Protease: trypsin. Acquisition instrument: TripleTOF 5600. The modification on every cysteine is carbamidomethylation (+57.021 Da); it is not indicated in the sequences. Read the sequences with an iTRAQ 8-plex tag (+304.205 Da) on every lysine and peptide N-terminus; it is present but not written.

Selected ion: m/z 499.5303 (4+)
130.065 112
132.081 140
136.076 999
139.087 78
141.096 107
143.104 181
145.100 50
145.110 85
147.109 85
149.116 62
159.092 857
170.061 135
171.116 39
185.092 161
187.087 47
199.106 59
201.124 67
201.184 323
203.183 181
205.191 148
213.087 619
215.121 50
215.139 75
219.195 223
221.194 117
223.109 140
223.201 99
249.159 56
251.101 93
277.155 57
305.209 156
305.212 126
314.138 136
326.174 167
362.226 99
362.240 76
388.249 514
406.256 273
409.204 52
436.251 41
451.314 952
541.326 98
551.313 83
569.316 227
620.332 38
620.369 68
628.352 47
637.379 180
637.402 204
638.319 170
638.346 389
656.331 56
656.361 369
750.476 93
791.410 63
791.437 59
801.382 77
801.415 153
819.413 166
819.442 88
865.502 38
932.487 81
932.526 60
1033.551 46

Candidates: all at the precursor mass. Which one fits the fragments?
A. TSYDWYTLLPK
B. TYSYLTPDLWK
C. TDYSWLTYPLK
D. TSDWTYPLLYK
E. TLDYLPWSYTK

Choice B (TYSYLTPDLWK). How many b and y ions match? 3 for A, 10 for B, 2 for C, 2 for D and 2 for E.

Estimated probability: 0.99
Peak identities:
- 451.314: y1
- 637.402: y2
- 750.476: y3
- 865.502: y4
- 406.256: b1
- 569.316: b2
- 656.361: b3
- 819.413: b4
- 932.487: b5
- 1033.551: b6
- 620.369: y2-NH3
- 551.313: b2-H2O
- 638.346: b3-H2O
- 801.415: b4-H2O
- 541.326: a2
- 628.352: a3
- 185.092: internal-PD-CO
- 199.106: internal-TP
- 213.087: internal-PD
- 215.139: internal-LT
- 249.159: internal-YL-CO
- 251.101: internal-YS
- 277.155: internal-YL
- 136.076: Y immonium
- 159.092: W immonium
- 305.209: cleaved tag